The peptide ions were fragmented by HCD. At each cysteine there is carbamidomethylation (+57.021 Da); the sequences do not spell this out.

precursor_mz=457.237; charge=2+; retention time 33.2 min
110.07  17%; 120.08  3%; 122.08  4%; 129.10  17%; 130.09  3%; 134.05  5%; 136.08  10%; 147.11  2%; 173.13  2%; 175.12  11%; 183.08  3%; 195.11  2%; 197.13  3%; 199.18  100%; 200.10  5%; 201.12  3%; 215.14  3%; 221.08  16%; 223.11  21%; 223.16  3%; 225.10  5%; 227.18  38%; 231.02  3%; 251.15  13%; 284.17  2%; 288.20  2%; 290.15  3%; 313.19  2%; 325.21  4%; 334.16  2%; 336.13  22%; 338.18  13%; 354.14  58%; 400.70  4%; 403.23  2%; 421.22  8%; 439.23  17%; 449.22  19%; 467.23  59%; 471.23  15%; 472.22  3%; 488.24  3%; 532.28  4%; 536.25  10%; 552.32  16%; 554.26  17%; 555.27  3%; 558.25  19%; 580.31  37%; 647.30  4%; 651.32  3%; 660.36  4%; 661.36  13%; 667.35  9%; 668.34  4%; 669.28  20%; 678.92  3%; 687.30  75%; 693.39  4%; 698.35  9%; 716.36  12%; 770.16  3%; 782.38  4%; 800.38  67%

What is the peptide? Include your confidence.
  ILQ(deam)SHISD [0.99]

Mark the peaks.
y1 (134.05), y2 (221.08), y3 (334.16), y4 (471.23), y5 (558.25), y6 (687.30), y7 (800.38), y7^2 (400.70), b2 (227.18), b5 (580.31), b6 (693.39), y6-H2O (669.28), y7-H2O (782.38), a2 (199.18), a5 (552.32), int. IS-CO (173.13), int. IS (201.12), int. HI-CO (223.16), int. SH (225.10), int. HI (251.15), int. Q(deam)SH-H2O (336.13), int. SHI (338.18), int. Q(deam)SH (354.14), int. LQ(deam)SH (467.23), imm H (110.07)

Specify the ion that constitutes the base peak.
m/z 199.18: a2, the first 2 residues (IL), charge 1+, minus CO.